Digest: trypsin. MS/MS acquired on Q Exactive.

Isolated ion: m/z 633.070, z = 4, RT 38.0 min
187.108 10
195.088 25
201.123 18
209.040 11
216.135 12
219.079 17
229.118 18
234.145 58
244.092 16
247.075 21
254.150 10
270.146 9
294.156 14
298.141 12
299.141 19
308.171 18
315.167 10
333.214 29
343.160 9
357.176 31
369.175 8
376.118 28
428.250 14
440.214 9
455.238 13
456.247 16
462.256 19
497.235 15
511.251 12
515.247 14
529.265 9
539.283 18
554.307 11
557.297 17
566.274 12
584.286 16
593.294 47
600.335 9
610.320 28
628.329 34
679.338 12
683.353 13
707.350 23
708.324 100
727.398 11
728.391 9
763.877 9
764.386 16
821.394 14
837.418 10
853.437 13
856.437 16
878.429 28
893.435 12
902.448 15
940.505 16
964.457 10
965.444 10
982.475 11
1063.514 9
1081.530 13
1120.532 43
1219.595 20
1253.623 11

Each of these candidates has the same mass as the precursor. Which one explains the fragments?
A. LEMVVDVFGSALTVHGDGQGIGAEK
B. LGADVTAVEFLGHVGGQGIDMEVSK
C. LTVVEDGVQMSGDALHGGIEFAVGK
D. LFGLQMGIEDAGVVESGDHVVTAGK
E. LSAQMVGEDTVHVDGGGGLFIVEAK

Best fit: B
Match counts for b and y ions: 2 for A, 19 for B, 0 for C, 0 for D and 1 for E.

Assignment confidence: very high, 99%
Peak annotations:
internal VS: 187.108
internal GH: 195.088
internal VT: 201.123
y2-H2O: 216.135
internal DM-CO: 219.079
internal VE: 229.118
y2: 234.145
internal GAD: 244.092
internal DM: 247.075
internal GHV: 294.156
internal LGH: 308.171
y3: 333.214
internal GADV: 343.160
b4: 357.176
internal DME: 376.118
a5: 428.250
internal FLGH: 455.238
b5: 456.247
y4: 462.256
b6-H2O: 539.283
b6: 557.297
y5: 593.294
a7: 600.335
b7-H2O: 610.320
b7: 628.329
y14^2: 707.350
y6: 708.324
b8: 727.398
y15^2: 763.877
y7: 821.394
y16^2: 837.418
b9: 856.437
y8: 878.429
y17-NH3^2: 893.435
y10: 1063.514
y11: 1120.532
y12: 1219.595